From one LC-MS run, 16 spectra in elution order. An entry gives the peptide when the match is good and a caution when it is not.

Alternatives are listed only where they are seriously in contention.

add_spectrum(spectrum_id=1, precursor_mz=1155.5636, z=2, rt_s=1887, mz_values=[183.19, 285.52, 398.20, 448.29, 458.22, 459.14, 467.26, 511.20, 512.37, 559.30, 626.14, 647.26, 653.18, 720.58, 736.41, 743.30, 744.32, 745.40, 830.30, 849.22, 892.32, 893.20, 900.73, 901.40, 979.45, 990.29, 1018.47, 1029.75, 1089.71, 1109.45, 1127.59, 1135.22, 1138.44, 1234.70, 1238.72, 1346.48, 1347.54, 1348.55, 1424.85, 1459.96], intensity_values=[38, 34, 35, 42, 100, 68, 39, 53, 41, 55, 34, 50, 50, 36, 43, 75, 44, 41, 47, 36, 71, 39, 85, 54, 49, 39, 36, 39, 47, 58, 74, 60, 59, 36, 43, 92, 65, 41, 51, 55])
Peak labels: y4 = 458.22, y5 = 559.30, y7 = 743.30, y8 = 830.30, y13 = 1346.48, b5 = 511.20, b7 = 736.41, a2 = 183.19, y7 isotope = 744.32, y13 isotope = 1347.54
Suggested sequence: LPVSNPQNINSNSNSPSTPEGR via the M+1 peak
Posterior probability: 0.90
Alternative assignments: n/a
Theoretical neutral mass: 2308.1044 Da; Precursor neutral mass: 2309.113 Da (M+1 peak)

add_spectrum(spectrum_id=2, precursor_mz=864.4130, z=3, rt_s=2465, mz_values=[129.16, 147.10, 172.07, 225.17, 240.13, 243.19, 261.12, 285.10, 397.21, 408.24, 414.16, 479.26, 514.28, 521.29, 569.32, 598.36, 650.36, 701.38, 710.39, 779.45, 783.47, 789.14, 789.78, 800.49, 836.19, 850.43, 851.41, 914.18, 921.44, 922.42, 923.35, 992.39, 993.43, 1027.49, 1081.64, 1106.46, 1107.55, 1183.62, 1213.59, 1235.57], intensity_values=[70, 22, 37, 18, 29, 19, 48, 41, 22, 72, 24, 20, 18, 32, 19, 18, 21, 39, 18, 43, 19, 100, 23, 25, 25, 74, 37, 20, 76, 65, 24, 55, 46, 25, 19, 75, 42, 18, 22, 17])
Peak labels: y1 = 147.10, y2 = 261.12, y3 = 408.24, y4 = 521.29, y5 = 650.36, y6 = 779.45, y7 = 850.43, y8 = 921.44, y9 = 992.39, y10 = 1106.46, b2 = 172.07, b3 = 285.10, b4 = 414.16, b7 = 710.39, b10 = 1027.49, b12 = 1213.59, b16 2+ = 800.49, b17 2+ = 836.19, y1-H2O = 129.16, y2-H2O = 243.19, b4-NH3 = 397.21, b12-H2O 2+ = 598.36, b10 2+ or a5 = 514.28, y7 isotope = 851.41, y10 isotope = 1107.55
Suggested sequence: GNLEKPASTEAN[Deamidated]GSQNAAAEELFNK
Posterior probability: 0.75
Alternative assignments: GNLEKPASTEANGSQN[Deamidated]AAAEELFNK - 0.20; GNLEKPASTEANGSQ[Deamidated]NAAAEELFNK - 0.05
Positional isomers that this scan does not fully resolve.
Precursor neutral mass: 2590.217 Da

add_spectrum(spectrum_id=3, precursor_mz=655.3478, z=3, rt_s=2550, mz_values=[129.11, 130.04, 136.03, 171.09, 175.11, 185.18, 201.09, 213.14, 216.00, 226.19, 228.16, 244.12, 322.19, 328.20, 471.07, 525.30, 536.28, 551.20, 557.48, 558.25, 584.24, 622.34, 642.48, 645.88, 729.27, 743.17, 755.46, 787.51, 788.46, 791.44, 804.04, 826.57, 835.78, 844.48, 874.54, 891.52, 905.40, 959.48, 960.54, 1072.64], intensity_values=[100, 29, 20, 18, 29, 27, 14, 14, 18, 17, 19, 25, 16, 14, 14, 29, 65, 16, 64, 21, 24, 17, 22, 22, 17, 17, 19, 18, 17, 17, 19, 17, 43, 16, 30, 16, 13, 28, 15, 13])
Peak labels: y1 = 175.11, y6 = 729.27, y7 = 844.48, y8 = 959.48, y9 = 1072.64, y15 2+ = 874.54, b2 = 216.00, b8 = 891.52, y14 3+ or b10-H2O 2+ = 551.20, y8 isotope = 960.54
Suggested sequence: NTPHVNEVLDDEALLKR via the M+1 peak
Posterior probability: 0.90
Alternative assignments: n/a
Theoretical neutral mass: 1962.0171 Da; Precursor neutral mass: 1963.022 Da (M+1 peak)

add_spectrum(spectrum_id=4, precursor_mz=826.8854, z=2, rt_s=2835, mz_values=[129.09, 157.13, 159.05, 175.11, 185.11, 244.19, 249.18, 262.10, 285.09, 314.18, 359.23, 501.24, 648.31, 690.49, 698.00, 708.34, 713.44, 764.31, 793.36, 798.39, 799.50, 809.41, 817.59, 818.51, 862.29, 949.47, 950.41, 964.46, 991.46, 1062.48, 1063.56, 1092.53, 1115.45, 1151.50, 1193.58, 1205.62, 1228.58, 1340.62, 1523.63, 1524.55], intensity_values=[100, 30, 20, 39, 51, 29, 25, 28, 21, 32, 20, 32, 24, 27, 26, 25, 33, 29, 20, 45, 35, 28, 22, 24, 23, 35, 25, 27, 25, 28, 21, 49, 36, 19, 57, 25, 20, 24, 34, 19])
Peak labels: y1 = 175.11, y3 = 501.24, y6 = 862.29, y7 = 949.47, y8 = 1062.48, y13 = 1523.63, b11 = 1151.50, y1-H2O = 157.13, b3-NH3 = 314.18, prec-H2O 2+ = 817.59, y7 isotope = 950.41, y8 isotope = 1063.56, y13 isotope = 1524.55
Suggested sequence: KSDGSDISFVDYYR via the M+1 peak
Posterior probability: 0.90
Alternative assignments: n/a
Theoretical neutral mass: 1650.7526 Da; Precursor neutral mass: 1651.756 Da (M+1 peak)

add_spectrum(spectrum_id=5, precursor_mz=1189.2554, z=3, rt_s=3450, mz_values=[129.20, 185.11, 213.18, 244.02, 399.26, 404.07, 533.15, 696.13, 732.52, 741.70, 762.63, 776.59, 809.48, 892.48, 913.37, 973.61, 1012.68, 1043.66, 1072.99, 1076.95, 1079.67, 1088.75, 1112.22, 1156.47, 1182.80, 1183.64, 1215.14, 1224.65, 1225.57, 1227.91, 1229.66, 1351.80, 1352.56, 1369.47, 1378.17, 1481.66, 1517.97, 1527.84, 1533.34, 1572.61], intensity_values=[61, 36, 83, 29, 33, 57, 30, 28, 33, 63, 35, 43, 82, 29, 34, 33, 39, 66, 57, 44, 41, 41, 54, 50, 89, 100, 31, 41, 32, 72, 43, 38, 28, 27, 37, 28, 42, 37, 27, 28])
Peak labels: y4 = 404.07, y5 = 533.15, y6 = 696.13, y7 = 809.48, y11 = 1224.65, y14 2+ = 776.59, y20 2+ = 1112.22, y20 3+ = 741.70, b2 = 213.18, b4 = 399.26, b27 2+ = 1378.17, y1-H2O = 129.20, b27-H2O 2+ = 1369.47, b30-NH3 2+ = 1572.61, a2 = 185.11, prec-H2O 3+ = 1182.80, y11 isotope = 1225.57
Suggested sequence: VLVSLAAGGRDQSSTVNEDLAKQDANDLYEAGEK via the M+2 peak
Posterior probability: 0.90
Alternative assignments: n/a
Theoretical neutral mass: 3562.7387 Da; Precursor neutral mass: 3564.744 Da (M+2 peak)

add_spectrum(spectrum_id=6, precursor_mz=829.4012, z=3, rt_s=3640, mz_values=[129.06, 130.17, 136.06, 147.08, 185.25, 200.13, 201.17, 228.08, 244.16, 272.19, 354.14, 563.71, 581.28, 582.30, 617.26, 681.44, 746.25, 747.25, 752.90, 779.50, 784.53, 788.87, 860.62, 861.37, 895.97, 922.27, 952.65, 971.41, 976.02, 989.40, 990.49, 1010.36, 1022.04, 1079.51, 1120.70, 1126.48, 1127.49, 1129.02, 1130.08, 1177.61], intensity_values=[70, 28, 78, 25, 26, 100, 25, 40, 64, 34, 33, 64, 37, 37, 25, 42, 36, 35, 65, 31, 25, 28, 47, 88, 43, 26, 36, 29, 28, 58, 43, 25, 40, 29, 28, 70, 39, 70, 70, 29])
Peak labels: y2 = 272.19, y5 = 617.26, y6 = 746.25, y7 = 861.37, y8 = 989.40, y9 = 1126.48, y9 2+ = 563.71, y14 2+ = 860.62, y15 2+ = 895.97, y16 2+ = 952.65, y19 2+ = 1129.02, b2 = 228.08, b5 = 581.28, y8-H2O = 971.41, y19-NH3 2+ = 1120.70, b17-H2O 2+ = 976.02, a2 = 200.13, Y immonium = 136.06, y8 isotope = 990.49, y9 isotope = 1127.49
Suggested sequence: NITDHLATLESYHQDETLMPR via the M+2 peak
Posterior probability: 0.99
Alternative assignments: n/a
Theoretical neutral mass: 2483.1751 Da; Precursor neutral mass: 2485.182 Da (M+2 peak)

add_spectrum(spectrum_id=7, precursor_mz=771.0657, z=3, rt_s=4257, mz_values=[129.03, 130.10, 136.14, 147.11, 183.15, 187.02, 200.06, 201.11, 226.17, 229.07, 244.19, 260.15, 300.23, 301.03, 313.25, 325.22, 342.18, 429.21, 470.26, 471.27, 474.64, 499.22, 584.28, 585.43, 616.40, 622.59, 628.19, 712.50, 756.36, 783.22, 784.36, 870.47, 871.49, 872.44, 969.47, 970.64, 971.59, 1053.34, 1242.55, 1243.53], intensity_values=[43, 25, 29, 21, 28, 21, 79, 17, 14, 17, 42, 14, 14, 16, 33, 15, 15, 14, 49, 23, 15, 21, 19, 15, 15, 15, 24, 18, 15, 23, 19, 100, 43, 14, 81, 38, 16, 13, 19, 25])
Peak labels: y1 = 147.11, y2 = 260.15, y3 2+ = 187.02, y4 = 470.26, y5 = 584.28, y6 = 712.50, y7 = 783.22, y8 = 870.47, b2 = 200.06, b3 = 313.25, b4 = 499.22, b5 = 628.19, b11 = 1242.55, y1-H2O = 129.03, b2-NH3 = 183.15, y9 or b18 2+ = 969.47, y8 isotope = 871.49
Suggested sequence: AQLWEGEQGDQVVSAQNPILK via the M+1 peak
Posterior probability: 0.99
Alternative assignments: n/a
Theoretical neutral mass: 2309.1652 Da; Precursor neutral mass: 2310.175 Da (M+1 peak)

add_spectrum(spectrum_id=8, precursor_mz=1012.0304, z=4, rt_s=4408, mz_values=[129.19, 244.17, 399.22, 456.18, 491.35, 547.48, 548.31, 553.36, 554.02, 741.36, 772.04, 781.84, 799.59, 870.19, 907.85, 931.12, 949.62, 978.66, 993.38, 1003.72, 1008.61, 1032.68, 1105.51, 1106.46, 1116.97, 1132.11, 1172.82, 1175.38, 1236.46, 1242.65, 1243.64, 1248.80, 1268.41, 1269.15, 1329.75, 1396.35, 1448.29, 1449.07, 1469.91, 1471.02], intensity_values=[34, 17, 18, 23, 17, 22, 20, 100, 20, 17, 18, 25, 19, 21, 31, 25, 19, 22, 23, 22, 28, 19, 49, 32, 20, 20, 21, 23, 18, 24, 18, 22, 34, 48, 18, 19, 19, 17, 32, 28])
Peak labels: y3 = 399.22, y8 2+ = 456.18, y9 = 1008.61, y10 = 1105.51, y10 2+ = 553.36, y11 = 1236.46, y23 2+ = 1268.41, b22 3+ = 870.19, b23 3+ = 907.85, b25 2+ = 1469.91, y2-H2O = 244.17, y21-H2O 2+ = 1175.38, y10 isotope = 1106.46
Suggested sequence: HYLHIIEDKPVYPAIYDRNGVLLSMPPIINGDHSR via the M+2 peak
Posterior probability: 0.60
Alternative assignments: HYLHIIEDKPVYPAIYDRN[Deamidated]GVLLSMPPIINGDHSR via the M+1 peak - 0.30
Either deamidation, or the instrument picked a heavier isotope.
Precursor neutral mass: 4044.092 Da (M+2 peak)

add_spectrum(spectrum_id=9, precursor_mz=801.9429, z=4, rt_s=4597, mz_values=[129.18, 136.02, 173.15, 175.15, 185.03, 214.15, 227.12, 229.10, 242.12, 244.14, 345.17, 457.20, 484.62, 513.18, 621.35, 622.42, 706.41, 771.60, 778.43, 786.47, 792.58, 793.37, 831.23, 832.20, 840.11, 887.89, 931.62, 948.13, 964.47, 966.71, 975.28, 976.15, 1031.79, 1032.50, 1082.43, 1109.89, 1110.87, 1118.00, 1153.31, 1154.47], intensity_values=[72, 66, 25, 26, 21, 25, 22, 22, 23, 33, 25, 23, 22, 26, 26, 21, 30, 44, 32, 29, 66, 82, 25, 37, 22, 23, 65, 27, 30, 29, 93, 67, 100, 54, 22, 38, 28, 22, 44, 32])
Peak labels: y4 = 457.20, y15 2+ = 831.23, y16 2+ = 887.89, y17 2+ = 931.62, y18 2+ = 975.28, y19 2+ = 1031.79, y21 2+ = 1109.89, y22 2+ = 1153.31, b2 = 242.12, y1-H2O = 129.18, a2 = 214.15, y4 2+ or y2-NH3 = 229.10, b7 or b15 2+ = 771.60, Y immonium = 136.02
Suggested sequence: QIVETSIQSGVISSLTAYVAVNKETKNPVK via the M+1 peak
Posterior probability: 0.85
Alternative assignments: another sequence or form - 0.15
Theoretical neutral mass: 3202.7449 Da; Precursor neutral mass: 3203.742 Da (M+1 peak)

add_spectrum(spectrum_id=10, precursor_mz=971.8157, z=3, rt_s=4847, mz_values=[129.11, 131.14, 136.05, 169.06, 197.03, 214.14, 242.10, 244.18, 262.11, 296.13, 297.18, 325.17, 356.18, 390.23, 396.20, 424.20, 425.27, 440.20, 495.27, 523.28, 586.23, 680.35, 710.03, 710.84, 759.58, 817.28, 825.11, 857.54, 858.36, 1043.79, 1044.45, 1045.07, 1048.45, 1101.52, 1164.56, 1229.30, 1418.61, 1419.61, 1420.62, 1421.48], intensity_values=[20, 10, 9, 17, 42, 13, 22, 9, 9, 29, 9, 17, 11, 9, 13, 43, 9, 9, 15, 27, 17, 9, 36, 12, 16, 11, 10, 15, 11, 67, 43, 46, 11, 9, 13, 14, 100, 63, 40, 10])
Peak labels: y2 = 262.11, y4 = 390.23, y6 = 586.23, y8 2+ = 424.20, y11 = 1164.56, y19 2+ = 1043.79, b2 = 242.10, b3 = 356.18, b14 2+ = 817.28, y1-H2O = 129.11, y2-H2O = 244.18, y10-NH3 = 1044.45, a2 = 214.14
Suggested sequence: LQNVEQLPPDEIKELCQSEMPVGADK via the M+3 peak
Posterior probability: 0.90
Alternative assignments: n/a
Theoretical neutral mass: 2909.4151 Da; Precursor neutral mass: 2912.425 Da (M+3 peak)

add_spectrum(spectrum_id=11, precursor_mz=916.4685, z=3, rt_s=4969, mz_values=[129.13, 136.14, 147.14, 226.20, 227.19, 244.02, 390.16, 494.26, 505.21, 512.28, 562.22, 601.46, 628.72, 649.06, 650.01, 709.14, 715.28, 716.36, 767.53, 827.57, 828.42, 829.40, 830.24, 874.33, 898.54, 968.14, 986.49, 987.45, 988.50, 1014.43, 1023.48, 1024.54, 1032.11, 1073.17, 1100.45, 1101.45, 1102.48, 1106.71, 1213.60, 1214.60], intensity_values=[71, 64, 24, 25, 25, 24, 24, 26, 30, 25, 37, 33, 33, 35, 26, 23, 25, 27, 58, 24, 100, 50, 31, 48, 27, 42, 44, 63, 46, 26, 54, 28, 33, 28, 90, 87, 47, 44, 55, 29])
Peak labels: y3 = 390.16, y4 = 505.21, y7 = 828.42, y9 = 986.49, y11 = 1213.60, b5 = 562.22, b8 = 874.33, b9 = 987.45, b11 2+ = 601.46, b14 2+ = 767.53, b3-H2O = 244.02, a2 = 147.14, b9 2+ or y9 2+ = 494.26, b10 or y10 = 1100.45, Y immonium = 136.14, y7 isotope = 829.40, b9 isotope = 988.50, y11 isotope = 1214.60
Suggested sequence: SSSHYSPQIITANFLNASPLIDNTR via the M+1 peak
Posterior probability: 0.85
Alternative assignments: another sequence or form - 0.15
Theoretical neutral mass: 2745.3722 Da; Precursor neutral mass: 2746.384 Da (M+1 peak)

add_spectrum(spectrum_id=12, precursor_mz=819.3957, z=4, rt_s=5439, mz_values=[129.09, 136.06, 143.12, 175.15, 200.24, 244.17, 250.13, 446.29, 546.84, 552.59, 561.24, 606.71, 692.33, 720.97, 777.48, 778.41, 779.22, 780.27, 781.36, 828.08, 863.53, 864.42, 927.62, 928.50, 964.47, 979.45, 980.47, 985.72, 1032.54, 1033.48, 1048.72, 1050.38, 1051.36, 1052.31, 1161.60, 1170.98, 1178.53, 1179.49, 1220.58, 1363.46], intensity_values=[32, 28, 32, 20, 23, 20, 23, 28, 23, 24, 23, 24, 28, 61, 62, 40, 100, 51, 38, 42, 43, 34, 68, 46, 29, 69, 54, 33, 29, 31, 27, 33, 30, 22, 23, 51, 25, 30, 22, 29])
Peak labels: y1 = 175.15, y4 = 446.29, y5 = 561.24, y6 = 692.33, y7 = 779.22, y9 = 979.45, y10 = 1050.38, y11 = 1178.53, b13 2+ = 720.97, b14 2+ = 777.48, b15 2+ = 828.08, b15 3+ = 552.59, b17 2+ = 927.62, b19 2+ = 1048.72, y11-NH3 = 1161.60, b16 2+ or b8 = 863.53, y19 2+ or y10-H2O = 1032.54, y7 isotope = 780.27, y9 isotope = 980.47
Suggested sequence: MPKPSHANFSLDDITAQLEQASLSMDEAAR via the M+1 peak
Posterior probability: 0.98
Alternative assignments: n/a
Theoretical neutral mass: 3272.5442 Da; Precursor neutral mass: 3273.554 Da (M+1 peak)

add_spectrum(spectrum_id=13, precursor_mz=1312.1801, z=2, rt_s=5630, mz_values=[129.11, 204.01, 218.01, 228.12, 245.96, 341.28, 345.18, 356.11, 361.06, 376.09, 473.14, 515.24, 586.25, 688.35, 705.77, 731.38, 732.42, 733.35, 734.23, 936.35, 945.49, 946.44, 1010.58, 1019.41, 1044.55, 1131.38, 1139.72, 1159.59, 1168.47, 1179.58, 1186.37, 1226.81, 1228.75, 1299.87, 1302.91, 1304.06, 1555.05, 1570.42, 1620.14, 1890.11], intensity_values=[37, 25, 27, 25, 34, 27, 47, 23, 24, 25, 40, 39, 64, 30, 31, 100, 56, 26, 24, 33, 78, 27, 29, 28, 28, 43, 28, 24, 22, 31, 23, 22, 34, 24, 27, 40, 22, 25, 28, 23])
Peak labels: y4 = 376.09, y7 = 731.38, y9 = 945.49, y10 = 1044.55, y12 = 1228.75, y13 = 1299.87, y18 = 1890.11, y19 2+ = 1019.41, y21 2+ = 1139.72, b2 = 245.96, b3 = 345.18, b4 = 473.14, b5 = 586.25, b6 = 733.35, b21 2+ = 1159.59, y1-H2O = 129.11, b2-H2O = 228.12, b10-H2O = 1168.47, a2 or y2 = 218.01, prec-H2O 2+ = 1302.91, y7 isotope = 732.42, y9 isotope = 946.44
Suggested sequence: NMVQLFPQDLHAALVTLPEEASAK via the M+1 peak
Posterior probability: 0.99
Alternative assignments: n/a
Theoretical neutral mass: 2621.3523 Da; Precursor neutral mass: 2622.346 Da (M+1 peak)

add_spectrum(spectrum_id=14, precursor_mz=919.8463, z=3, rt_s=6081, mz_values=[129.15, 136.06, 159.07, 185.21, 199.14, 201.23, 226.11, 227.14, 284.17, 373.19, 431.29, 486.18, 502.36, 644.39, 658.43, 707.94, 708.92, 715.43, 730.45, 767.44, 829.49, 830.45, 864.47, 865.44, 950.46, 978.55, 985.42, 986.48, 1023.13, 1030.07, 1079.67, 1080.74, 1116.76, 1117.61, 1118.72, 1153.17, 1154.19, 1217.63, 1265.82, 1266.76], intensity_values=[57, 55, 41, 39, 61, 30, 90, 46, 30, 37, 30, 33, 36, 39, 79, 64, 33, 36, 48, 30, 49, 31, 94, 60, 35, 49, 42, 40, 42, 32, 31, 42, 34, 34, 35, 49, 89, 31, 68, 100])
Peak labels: y4 = 431.29, y5 = 502.36, y7 = 730.45, y8 = 829.49, y11 = 1116.76, y19 2+ = 1023.13, y20 2+ = 1079.67, y21 2+ = 1153.17, y22 2+ = 1217.63, y23 2+ = 1265.82, y1-H2O = 129.15, a2 = 199.14, y8 isotope = 830.45
Suggested sequence: ILPQFIFNSRDPIVMGVVVEAGQVK via the M+1 peak
Posterior probability: 0.90
Alternative assignments: n/a
Theoretical neutral mass: 2755.5095 Da; Precursor neutral mass: 2756.517 Da (M+1 peak)

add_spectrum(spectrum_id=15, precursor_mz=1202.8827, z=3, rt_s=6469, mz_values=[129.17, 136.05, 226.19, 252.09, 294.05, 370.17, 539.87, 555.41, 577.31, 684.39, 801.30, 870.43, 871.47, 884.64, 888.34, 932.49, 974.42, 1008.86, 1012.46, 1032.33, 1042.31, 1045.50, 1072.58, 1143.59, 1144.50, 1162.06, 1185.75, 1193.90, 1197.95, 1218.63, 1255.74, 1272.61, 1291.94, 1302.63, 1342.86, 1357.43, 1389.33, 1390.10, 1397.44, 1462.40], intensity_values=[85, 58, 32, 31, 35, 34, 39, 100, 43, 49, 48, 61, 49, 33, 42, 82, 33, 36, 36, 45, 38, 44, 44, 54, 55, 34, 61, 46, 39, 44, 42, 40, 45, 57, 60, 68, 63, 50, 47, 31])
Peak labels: y5 = 555.41, y6 = 684.39, y7 = 870.43, y9 = 1072.58, y10 = 1143.59, y11 = 1272.61, y17 2+ = 974.42, b5 2+ = 226.19, Y immonium = 136.05
Suggested sequence: HAQGGMWYGVDVNNEDIADNFEACVWEPAIVR via the M+1 peak
Posterior probability: 0.80
Alternative assignments: HAQ[Deamidated]GGMWYGVDVNNEDIADNFEACVWEPAIVR - 0.05; another sequence or form - 0.15
Either deamidation, or the instrument picked a heavier isotope.
Precursor neutral mass: 3605.626 Da (M+1 peak)

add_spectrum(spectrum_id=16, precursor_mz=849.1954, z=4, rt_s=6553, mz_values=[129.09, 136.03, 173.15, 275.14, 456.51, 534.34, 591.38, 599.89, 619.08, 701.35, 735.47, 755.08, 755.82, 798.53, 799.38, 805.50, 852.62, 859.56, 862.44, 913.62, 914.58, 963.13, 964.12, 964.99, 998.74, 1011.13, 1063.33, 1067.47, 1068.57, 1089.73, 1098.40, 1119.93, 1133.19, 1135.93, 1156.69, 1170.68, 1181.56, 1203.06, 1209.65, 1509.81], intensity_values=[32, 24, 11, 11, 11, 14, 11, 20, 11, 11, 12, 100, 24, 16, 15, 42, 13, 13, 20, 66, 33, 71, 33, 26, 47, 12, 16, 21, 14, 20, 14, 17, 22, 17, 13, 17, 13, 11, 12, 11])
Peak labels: y3 = 275.14, y15 2+ = 755.08, y16 2+ = 805.50, y17 2+ = 862.44, y18 2+ = 913.62, y19 2+ = 963.13, y20 2+ = 998.74, y22 2+ = 1098.40, b8 = 798.53, b12 2+ = 599.89, y1-H2O = 129.09, b11-H2O = 1067.47, b12-NH3 = 1181.56, a12 = 1170.68
Suggested sequence: IGLAEQSVLSSIAQAVCLTPPGRDAPPTVMDAGK via the M+1 peak
Posterior probability: 0.85
Alternative assignments: another sequence or form - 0.15
Theoretical neutral mass: 3391.7480 Da; Precursor neutral mass: 3392.752 Da (M+1 peak)

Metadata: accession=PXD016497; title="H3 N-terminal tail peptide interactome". The analysed material came from Xenopus laevis. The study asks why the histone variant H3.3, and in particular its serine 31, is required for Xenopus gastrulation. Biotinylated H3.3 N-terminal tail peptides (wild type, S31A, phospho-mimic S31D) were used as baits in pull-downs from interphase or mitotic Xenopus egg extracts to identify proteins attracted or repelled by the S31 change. Recorded for this sample: material: egg extract; extract: biotinylated H3.3 N-terminal tail peptide pull-down, streptavidin beads. The proteins were cleaved with trypsin. The peptide ions were fragmented by HCD; the mass spectrometer was Orbitrap Fusion. Fragments were measured at unit resolution, so match them within 0.5 m/z.